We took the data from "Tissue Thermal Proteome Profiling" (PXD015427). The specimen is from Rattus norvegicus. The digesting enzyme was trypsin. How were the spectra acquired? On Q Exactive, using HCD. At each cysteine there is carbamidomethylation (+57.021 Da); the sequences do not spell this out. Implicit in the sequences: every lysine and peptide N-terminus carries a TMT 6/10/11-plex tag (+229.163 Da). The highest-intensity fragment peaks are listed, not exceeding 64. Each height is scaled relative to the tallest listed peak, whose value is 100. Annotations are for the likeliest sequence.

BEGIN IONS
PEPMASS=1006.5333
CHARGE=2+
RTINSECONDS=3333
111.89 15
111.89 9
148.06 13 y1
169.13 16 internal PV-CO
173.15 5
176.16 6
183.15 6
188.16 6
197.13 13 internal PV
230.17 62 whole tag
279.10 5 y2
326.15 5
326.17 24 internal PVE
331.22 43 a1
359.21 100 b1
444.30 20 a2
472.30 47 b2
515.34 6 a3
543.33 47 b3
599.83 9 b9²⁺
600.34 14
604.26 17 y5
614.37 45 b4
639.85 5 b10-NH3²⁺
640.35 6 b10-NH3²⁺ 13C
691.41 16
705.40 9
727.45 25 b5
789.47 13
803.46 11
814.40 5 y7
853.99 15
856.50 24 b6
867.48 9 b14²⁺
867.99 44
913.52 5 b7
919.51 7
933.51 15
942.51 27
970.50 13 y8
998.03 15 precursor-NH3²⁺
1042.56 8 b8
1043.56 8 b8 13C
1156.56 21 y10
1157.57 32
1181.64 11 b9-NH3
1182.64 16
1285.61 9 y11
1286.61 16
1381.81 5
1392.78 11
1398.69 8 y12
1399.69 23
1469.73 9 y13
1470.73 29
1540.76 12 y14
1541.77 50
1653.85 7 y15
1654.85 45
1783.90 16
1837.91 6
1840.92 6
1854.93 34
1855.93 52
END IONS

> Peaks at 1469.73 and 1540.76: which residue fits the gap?
The match is alanine (A): gap 71.03, residue mass 71.04.

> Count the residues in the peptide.
A total of 16 residues.

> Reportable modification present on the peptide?
No.

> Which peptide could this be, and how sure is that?
1. EIAALEGERPLPVEME - 0.99

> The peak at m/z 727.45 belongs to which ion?
m/z 727.45: b5, the first 5 residues (EIAAL), charge 1+.

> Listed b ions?
b1, b2, b3, b4, b5, b6, b7, b8, b9 and b14.

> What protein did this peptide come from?
Hepatoma-derived growth factor (Hdgf, Q8VHK7), residues 181 to 196.